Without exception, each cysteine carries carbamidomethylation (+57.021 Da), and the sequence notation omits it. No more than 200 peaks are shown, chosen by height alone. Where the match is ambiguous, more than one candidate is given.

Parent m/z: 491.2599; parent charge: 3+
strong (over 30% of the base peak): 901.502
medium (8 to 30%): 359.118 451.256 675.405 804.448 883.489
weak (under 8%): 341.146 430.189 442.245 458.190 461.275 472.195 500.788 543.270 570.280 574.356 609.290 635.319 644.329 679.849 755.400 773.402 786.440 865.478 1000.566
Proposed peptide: IAS(fo)GDVPETIEGKK (0.75); or (fo)-IASGDVPETIEGKK (0.15)
Taxon: Arabidopsis thaliana; Observed mass: 1470.758 Da
Labelled peaks, assuming the first: 359.118 int(AS(fo)GD) | 442.245 y8-H2O²⁺ | 451.256 y8²⁺ | 461.275 y4 | 472.195 b5 | 500.788 y9²⁺ | 570.280 int(PETIE) | 574.356 y5 | 635.319 y12-H2O²⁺ | 644.329 y12²⁺ | 675.405 y6 | 679.849 y13²⁺ | 786.440 y7-H2O | 804.448 y7 | 883.489 y8-H2O | 901.502 y8 | 1000.566 y9

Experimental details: organism=Arabidopsis thaliana. Recorded for this sample: material: rosette leaf, StrepTactin affinity eluate. Enzyme: trypsin. Which instrument? Q Exactive.